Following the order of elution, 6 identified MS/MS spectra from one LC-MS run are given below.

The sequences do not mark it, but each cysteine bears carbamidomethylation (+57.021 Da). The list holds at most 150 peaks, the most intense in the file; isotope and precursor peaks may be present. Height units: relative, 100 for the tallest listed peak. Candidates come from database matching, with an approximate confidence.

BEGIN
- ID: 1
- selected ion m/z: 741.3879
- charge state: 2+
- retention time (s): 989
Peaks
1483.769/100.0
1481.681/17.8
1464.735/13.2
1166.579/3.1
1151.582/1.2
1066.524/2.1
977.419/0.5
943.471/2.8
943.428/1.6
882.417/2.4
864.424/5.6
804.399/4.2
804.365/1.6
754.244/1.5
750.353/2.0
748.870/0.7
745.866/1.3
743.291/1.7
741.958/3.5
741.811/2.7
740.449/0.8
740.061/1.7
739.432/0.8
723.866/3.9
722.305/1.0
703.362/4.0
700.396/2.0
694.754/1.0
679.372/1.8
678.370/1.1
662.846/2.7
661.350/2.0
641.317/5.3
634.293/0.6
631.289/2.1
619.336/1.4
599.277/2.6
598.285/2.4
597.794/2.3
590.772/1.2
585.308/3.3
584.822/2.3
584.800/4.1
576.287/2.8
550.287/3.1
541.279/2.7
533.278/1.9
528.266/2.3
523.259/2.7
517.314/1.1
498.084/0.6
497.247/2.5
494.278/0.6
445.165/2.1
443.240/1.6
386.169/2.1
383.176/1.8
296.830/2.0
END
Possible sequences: {"ALEAHRGEGAAMLR": "good"}
Backbone bonds with an ion: 4 of 13
Interpreted peaks:
b(11)-18^2: 523.259
y(11)-17^2: 576.287
y(11)^2: 584.800
b(12)^2: 597.794
b(6)-17: 661.350
b(6): 678.370
y(8): 804.399
b(8): 864.424
y(9)-17: 943.471
y(11)-17: 1151.582

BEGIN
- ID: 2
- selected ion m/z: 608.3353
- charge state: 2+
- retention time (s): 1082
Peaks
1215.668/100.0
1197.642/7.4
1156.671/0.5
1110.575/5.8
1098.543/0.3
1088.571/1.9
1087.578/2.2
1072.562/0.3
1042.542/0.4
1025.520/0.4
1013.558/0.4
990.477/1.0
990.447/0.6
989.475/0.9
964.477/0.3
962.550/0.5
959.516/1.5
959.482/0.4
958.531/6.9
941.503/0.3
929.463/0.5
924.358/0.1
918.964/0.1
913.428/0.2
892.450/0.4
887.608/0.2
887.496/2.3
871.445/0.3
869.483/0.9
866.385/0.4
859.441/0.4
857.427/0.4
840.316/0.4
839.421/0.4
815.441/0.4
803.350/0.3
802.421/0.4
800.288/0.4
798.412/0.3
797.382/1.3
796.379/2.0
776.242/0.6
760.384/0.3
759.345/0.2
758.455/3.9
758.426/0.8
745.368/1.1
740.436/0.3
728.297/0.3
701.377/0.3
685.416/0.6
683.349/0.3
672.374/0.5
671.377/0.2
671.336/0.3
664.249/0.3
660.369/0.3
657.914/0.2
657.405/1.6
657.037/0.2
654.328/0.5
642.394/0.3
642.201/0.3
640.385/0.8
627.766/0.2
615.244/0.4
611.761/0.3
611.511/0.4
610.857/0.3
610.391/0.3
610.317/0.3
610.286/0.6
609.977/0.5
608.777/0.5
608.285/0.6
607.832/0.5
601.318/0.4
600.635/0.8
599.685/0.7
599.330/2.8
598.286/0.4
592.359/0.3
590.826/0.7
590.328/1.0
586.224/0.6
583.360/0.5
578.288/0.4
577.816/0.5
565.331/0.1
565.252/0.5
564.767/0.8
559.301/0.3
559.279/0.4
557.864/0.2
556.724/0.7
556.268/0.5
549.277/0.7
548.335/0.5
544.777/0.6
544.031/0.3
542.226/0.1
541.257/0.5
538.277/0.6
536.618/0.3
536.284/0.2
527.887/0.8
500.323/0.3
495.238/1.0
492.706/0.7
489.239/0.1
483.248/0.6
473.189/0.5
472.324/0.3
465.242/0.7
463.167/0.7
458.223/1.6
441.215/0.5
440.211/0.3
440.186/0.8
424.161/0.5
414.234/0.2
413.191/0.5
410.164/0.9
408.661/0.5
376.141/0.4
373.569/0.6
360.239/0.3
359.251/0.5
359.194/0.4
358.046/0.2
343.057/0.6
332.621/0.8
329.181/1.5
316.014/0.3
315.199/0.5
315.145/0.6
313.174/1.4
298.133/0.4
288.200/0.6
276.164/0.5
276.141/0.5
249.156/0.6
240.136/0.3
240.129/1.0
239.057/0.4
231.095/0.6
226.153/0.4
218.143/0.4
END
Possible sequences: {"KEAETGQLALR": "firm"}
Backbone bonds with an ion: 8 of 10
Interpreted peaks:
b(2)-18: 240.136
y(2): 288.200
b(3): 329.181
b(4)-18: 440.211
b(4): 458.223
y(4): 472.324
b(5)-18: 541.257
b(5): 559.279
y(5)-17: 583.360
b(6)-18: 598.286
prec-18^2: 599.330
y(6)-17: 640.385
y(6): 657.405
y(7)-18: 740.436
y(7): 758.455
b(8)-18: 839.421
b(8): 857.427
y(8)-18: 869.483
y(8): 887.496
y(9)-17: 941.503
y(9): 958.531
y(10): 1087.578
prec: 1215.668

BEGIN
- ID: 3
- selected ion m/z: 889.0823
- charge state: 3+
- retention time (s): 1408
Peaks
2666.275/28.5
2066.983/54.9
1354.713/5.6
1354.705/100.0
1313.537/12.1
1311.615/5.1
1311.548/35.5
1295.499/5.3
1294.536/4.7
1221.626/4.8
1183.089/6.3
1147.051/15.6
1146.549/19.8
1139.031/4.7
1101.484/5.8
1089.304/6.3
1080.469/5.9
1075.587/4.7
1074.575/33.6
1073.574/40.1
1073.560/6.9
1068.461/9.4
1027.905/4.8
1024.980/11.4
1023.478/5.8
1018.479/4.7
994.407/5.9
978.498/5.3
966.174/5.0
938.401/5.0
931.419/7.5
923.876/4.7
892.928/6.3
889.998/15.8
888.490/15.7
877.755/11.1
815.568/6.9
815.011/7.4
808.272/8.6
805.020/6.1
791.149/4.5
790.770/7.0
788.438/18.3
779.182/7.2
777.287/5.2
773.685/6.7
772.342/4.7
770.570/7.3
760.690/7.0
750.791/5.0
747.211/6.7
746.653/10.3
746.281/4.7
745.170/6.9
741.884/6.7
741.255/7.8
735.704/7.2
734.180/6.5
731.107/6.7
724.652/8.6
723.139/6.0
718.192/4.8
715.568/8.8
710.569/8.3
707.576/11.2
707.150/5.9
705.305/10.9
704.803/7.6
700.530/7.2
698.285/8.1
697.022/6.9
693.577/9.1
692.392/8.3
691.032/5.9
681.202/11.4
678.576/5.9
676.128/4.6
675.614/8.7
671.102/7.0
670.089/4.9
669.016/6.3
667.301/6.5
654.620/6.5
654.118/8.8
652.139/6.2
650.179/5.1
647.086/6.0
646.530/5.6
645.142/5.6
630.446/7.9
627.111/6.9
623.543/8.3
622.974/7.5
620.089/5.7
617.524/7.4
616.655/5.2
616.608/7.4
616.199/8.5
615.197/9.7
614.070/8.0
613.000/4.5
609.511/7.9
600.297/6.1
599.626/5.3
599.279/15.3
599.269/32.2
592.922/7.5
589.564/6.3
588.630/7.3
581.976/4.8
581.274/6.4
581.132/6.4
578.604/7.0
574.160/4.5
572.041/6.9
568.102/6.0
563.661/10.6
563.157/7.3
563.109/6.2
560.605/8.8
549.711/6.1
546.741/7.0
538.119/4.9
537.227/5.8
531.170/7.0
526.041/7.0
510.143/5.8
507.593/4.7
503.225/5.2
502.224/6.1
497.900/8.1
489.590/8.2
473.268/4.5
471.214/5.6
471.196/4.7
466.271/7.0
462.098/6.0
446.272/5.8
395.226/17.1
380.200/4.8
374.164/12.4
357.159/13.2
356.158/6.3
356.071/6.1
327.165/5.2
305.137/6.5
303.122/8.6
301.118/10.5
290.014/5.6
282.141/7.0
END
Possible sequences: {"TNSAPQPEGDADQPPSPSTPPAGPPPR": "good"}
Backbone bonds with an ion: 9 of 26
Interpreted peaks:
b(4)-18: 356.158
b(4): 374.164
y(4): 466.271
b(5): 471.214
b(6)-18: 581.274
b(6): 599.279
y(15)^2: 741.884
y(8): 788.438
y(21)-18^2: 1024.980
b(11): 1068.461
y(11): 1073.574
y(11) iso1: 1074.575
y(11) iso2: 1075.587
y(23)^2: 1146.549
y(23)^2 iso1: 1147.051
b(13)-17: 1294.536
b(13): 1311.548
y(14): 1354.705
y(21): 2066.983

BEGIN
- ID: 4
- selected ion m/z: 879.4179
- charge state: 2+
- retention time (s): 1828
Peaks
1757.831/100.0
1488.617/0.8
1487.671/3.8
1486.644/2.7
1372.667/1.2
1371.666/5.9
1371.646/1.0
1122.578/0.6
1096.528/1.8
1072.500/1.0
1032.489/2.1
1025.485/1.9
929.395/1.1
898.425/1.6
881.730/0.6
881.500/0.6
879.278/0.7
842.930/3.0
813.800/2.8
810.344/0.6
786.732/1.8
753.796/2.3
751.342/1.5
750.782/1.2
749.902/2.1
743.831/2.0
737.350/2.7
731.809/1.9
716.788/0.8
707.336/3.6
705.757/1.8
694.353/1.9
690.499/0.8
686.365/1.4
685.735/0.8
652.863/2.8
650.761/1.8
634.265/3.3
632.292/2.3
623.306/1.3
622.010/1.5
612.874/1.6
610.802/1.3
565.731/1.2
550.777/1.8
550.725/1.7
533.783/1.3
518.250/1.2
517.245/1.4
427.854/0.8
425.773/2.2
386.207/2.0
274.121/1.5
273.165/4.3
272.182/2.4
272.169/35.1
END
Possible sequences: {"LCELMGRPDLADDPR": "good"}
Backbone bonds with an ion: 5 of 14
Interpreted peaks:
y(2): 272.169
b(2): 274.121
b(13)^2: 743.831
y(8): 898.425
b(9): 1072.500
b(12): 1371.646
b(13): 1486.644
prec: 1757.831

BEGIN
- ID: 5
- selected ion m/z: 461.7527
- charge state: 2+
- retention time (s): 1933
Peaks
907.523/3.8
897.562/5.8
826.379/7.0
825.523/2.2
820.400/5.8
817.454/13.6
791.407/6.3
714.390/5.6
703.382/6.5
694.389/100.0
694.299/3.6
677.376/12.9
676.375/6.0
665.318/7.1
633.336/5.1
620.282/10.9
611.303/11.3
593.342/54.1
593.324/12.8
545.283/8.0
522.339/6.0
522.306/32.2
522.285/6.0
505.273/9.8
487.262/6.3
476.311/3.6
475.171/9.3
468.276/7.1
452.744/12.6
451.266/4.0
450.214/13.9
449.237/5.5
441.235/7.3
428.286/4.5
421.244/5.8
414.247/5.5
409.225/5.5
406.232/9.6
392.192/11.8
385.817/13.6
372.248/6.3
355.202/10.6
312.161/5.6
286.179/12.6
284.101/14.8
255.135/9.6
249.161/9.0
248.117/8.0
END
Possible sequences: {"DLTALYAR": "firm"}
Backbone bonds with an ion: 4 of 7
Interpreted peaks:
b(3)-18: 312.161
y(3)-17: 392.192
y(3): 409.225
internal-TALY: 449.237
prec-18^2: 452.744
y(4)-17: 505.273
y(4): 522.306
y(5): 593.342
y(6)-18: 676.375
y(6): 694.389

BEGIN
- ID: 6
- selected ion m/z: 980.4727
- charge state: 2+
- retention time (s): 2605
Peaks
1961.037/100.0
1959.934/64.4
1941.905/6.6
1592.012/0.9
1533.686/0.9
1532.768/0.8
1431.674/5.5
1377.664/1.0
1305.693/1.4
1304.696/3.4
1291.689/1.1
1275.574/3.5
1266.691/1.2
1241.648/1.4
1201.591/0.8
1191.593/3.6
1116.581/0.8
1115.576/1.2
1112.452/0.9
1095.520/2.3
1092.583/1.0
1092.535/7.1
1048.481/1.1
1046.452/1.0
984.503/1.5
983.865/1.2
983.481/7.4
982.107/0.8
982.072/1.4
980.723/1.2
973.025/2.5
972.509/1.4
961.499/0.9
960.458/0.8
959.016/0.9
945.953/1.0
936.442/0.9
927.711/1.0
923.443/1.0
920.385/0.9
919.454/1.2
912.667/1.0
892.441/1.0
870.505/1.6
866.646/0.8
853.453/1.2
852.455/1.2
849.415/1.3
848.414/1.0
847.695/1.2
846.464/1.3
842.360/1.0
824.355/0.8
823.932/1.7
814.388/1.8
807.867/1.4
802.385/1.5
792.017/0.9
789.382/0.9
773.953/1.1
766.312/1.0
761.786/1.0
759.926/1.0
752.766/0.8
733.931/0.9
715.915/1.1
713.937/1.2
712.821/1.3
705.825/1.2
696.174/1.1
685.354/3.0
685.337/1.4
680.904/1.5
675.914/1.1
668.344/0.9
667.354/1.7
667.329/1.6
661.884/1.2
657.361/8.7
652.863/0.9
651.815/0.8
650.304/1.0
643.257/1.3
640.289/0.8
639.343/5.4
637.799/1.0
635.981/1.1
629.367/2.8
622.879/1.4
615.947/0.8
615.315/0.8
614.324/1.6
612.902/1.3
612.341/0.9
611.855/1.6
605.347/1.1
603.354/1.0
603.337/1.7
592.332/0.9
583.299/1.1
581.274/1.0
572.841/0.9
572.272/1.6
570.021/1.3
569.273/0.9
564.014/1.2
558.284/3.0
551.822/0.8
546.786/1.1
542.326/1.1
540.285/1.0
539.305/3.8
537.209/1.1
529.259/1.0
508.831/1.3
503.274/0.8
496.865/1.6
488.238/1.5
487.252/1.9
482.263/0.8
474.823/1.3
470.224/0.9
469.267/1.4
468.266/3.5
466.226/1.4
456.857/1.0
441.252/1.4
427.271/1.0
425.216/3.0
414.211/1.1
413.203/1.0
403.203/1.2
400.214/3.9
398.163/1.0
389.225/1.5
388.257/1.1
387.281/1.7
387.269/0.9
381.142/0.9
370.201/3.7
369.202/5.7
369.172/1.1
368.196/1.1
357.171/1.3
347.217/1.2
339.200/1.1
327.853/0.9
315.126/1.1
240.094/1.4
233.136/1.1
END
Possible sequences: {"AGLDATGVYEAMNQAVHGR": "good"}
Backbone bonds with an ion: 10 of 18
Interpreted peaks:
b(4): 357.171
y(3): 369.202
y(4): 468.266
y(4) iso1: 469.267
b(6): 529.259
y(5): 539.305
b(8)-18: 667.329
y(6): 667.354
b(8): 685.354
y(15)^2: 802.385
b(9): 848.414
y(18)-17^2: 936.442
y(9): 983.481
b(11): 1048.481
y(10)-17: 1095.520
y(11): 1275.574
y(13): 1431.674
prec: 1959.934
Likely also present: SGLGTAAVIVMDKDTDLVR [z=2] - y(3) 387.269, b(6) 487.252, b(7) 558.284, y(7) 846.464, y(9) 1092.535, b(12) 1115.576, y(10) 1191.593

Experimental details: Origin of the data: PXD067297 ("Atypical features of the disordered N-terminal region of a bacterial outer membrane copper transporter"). Material from Caulobacter vibrioides NA1000 was analysed. Sample details: strain: NA1000; medium: PYE. Enzymatic digestion was performed using trypsin. Acquired on timsTOF Pro.